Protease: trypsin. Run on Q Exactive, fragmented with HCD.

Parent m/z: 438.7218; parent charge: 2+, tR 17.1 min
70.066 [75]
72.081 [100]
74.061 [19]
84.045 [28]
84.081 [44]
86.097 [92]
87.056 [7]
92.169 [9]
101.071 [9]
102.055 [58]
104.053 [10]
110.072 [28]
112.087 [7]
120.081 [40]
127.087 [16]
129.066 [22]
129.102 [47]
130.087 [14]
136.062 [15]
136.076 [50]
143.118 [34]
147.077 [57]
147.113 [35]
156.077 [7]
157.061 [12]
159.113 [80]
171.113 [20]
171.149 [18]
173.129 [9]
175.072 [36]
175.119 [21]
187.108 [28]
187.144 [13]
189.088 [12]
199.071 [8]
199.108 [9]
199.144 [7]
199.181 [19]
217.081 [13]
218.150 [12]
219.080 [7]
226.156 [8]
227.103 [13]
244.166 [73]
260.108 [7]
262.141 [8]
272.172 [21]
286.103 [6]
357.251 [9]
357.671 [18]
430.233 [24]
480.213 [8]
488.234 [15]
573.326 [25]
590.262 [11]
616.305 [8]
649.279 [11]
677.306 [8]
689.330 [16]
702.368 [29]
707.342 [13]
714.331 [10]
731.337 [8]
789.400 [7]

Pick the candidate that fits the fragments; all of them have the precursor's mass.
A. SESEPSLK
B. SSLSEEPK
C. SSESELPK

C, namely SSESELPK.

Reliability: high, 99%
Ion assignments: 70.066 (Imm-P); 84.045 (Imm-E-18); 84.081 (Imm-K-17); 86.097 (Imm-L/I); 102.055 (Imm-E); 129.102 (y(1)-18); 130.087 (y(1)-17); 147.077 (a(2)); 147.113 (y(1)); 157.061 (b(2)-18); 175.072 (b(2)); 226.156 (y(2)-18); 244.166 (y(2)); 286.103 (b(3)-18); 357.251 (y(3)); 573.326 (y(5)); 702.368 (y(6)); 789.400 (y(7))